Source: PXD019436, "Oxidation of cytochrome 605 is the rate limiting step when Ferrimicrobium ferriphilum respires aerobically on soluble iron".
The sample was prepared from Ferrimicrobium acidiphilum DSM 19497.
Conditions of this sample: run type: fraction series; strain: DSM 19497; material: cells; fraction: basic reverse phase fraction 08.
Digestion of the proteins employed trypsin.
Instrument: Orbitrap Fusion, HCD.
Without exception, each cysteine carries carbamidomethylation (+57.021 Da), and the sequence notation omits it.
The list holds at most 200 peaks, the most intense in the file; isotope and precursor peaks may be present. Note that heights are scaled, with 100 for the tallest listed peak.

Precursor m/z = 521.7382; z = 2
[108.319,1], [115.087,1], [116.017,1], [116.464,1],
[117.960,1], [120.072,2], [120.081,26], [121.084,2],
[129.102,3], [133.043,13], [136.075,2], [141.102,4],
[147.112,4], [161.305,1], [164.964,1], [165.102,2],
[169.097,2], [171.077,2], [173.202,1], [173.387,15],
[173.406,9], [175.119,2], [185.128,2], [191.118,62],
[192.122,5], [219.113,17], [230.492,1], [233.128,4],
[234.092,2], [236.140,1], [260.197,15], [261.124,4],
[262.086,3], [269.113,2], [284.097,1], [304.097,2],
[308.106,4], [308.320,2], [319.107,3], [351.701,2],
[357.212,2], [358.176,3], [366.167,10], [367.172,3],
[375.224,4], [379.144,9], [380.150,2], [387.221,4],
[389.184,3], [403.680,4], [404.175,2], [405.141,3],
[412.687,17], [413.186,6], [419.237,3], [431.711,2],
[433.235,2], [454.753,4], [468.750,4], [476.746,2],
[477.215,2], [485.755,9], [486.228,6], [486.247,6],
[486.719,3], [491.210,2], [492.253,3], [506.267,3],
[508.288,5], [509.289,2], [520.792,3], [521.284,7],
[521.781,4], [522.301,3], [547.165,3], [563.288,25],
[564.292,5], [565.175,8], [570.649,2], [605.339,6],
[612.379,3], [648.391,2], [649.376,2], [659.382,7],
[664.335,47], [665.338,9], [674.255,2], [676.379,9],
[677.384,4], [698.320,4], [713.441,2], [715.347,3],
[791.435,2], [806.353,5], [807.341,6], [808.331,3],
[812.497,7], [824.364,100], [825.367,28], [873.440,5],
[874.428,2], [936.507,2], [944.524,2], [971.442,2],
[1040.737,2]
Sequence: AFCTGMDLK (confidence 99%)
Chemical formula: C44H71N11O14S2 | Calculated mass: 1041.4623 Da | Explained intensity: 65% | Backbone bonds with an ion: 8 of 8 | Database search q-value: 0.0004 | Source protein: Carnitinyl-CoA dehydratase (caiD, A0A0D8FTJ5) | Position in protein: 62-70 | Precursor neutral mass: 1041.462 Da | Order taken from the database: none
Identified fragments: y7 (824.364); a2 (191.118); y6 (664.335); y7 M+1 (825.367); immonium F (120.081); y5 (563.288); b2 (219.113); y7 2+ (412.687); y2 (260.197); immonium C(cam) (133.043); y6 M+1 (665.338); b3 (379.144); y7-NH3 (807.341); y7 2+ M+1 (413.186); a2 M+1 (192.122); y7-H2O (806.353); y5 M+1 (564.292); y7-H2O 2+ (403.680); y3 (375.224); internal FC (308.106); y1 (147.112); y4 (506.267); internal TGMD (405.141); y1-H2O (129.102); internal CT (262.086); internal CTG (319.107); internal CT-CO (234.092); y8 (971.442); y8-H2O 2+ (477.215); y3-H2O (357.212); internal GMD (304.097); b3 M+1 (380.150); immonium F M+1 (121.084); y7-NH3 2+ (404.175)